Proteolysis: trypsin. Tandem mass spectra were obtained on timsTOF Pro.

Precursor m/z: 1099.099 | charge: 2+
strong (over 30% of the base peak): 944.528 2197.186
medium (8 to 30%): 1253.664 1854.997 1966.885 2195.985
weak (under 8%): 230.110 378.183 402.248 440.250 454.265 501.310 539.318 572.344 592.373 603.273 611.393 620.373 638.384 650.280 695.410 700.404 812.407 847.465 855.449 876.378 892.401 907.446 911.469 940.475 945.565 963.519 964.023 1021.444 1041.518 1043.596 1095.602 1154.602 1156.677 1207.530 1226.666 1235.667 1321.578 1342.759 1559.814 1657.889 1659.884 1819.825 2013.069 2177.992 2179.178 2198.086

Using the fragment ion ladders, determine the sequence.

At charge 2+, a precursor m/z of 1099.099 gives a neutral mass of 2196.183 Da.

y ladder, starting at 19.018 for water plus a proton, read from the C-terminus:
y(n) 402.248: +383.230 = an unassigned stretch
y(n) 501.310: +99.062 = V
y(n) 572.344: +71.034 = A
y(n) 700.404: +128.060 = Q
y(n) 847.465: +147.061 = F
y(n) 944.528: +97.063 = P
y(n) 1043.596: +99.068 = V
y(n) 1156.677: +113.081 = L/I
y(n) 1342.759: +186.082 = W
y(n) 1559.814: +217.055 = a gap (could be C(+57.02) + G, in either order)
y(n) 1854.997: +295.183 = an unassigned stretch
y(n) 2013.069: +158.072 = a gap (could be A + S, or G + T, in either order)
Last y ion to MH+: 184.12 = a gap (could be A + L/I, in either order)

b series | from N-terminus | start H+ (1.007):
b(n) 440.250: +439.243 = an unassigned stretch
b(n) 539.318: +99.068 = V
b(n) 638.384: +99.066 = V
b(n) 695.410: +57.026 = G
b(n) 855.449: +160.039 = C(+57.02)
b(n) 1041.518: +186.069 = W
b(n) 1154.602: +113.084 = L/I
b(n) 1253.664: +99.062 = V

b 440.250 plus y 1854.997 differs from the neutral mass plus two protons by 97.05 = P

What the steps support is <184.12><158.072>PVVGC[+57.0215]WLVPFQAV<383.230>; they leave the rest open. I and L are not distinguished.

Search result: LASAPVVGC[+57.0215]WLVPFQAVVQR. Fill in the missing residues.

184.12 = LA (calculated 184.121)
158.072 = SA (calculated 158.069)
383.230 = VQR (calculated 383.228)
The whole peptide comes to 2196.188 Da, against 2196.183 measured.

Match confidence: almost certain
Assignments: 402.248 [y3], 440.250 [b5], 501.310 [y4], 539.318 [b6], 572.344 [y5], 620.373 [b7-H2O], 638.384 [b7], 695.410 [b8], 700.404 [y6], 847.465 [y7], 855.449 [b9], 944.528 [y8], 963.519 [y17 2+], 964.023 [y17 2+ isotope], 1041.518 [b10], 1043.596 [y9], 1154.602 [b11], 1156.677 [y10], 1235.667 [b12-H2O], 1253.664 [b12], 1342.759 [y11], 1559.814 [y13], 1854.997 [y16], 2013.069 [y18], 2197.186 [p]
Probably co-isolated: TQFPESWLWEEIDLC[+57.0215]DK, 2+, precursor 1098.50. Ions: 603.273 [b5], 650.280 [y5], 892.401 [y7], 1021.444 [y8], 1207.530 [y9], 1819.825 [y14], 1966.885 [y15]